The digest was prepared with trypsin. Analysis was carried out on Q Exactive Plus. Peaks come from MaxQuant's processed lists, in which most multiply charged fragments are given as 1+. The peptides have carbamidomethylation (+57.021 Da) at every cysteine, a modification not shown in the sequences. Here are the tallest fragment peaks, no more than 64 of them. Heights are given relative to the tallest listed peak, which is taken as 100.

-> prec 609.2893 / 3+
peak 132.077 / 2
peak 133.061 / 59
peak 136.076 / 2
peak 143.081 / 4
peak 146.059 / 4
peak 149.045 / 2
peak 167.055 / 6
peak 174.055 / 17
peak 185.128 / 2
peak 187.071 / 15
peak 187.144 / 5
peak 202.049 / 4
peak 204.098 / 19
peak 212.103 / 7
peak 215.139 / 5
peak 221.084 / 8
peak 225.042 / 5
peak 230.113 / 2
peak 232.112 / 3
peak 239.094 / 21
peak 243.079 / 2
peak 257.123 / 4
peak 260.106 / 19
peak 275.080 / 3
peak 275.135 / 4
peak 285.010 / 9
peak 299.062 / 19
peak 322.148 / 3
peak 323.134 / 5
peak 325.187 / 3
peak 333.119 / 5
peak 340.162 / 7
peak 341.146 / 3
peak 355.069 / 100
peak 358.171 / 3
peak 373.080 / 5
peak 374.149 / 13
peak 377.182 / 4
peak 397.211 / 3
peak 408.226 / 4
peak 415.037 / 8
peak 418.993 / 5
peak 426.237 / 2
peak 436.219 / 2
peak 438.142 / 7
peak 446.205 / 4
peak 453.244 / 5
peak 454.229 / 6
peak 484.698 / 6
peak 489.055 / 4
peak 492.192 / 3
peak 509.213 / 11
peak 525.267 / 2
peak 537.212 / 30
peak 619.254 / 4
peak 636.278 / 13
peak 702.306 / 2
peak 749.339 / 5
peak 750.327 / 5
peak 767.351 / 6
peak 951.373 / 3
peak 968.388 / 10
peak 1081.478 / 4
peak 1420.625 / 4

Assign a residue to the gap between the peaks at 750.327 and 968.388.
The interval measures 218.061 and matches tryptophan (W) with dioxidation, residue mass 218.069.

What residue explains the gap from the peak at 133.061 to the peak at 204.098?
Subtraction gives 71.037, which matches the residue mass of alanine (A) (71.037).

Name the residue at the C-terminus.
N, asparagine.

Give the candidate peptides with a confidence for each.
VCNYVNW(diox)IQQTIAAN - 0.90

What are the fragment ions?
- y1, 133.061
- imm Y, 136.076
- y2-NH3, 187.071
- y2, 204.098
- a2, 232.112
- y3-H2O, 257.123
- b2, 260.106
- y3, 275.135
- int. QQT-H2O, 340.162
- int. QQT, 358.171
- b3, 374.149
- int. NYV, 377.182
- int. CNY, 438.142
- int. NW(diox)I, 446.205
- b4, 537.212
- b5-NH3, 619.254
- b5, 636.278
- b6, 750.327
- b7-NH3, 951.373
- b7, 968.388
- b8, 1081.478
- b11-H2O, 1420.625

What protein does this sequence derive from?
Trypsin (P00761, Sus scrofa), residues 217 to 231.

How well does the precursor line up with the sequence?
The theoretical m/z is 609.2894, which gives an error of -0.2 ppm.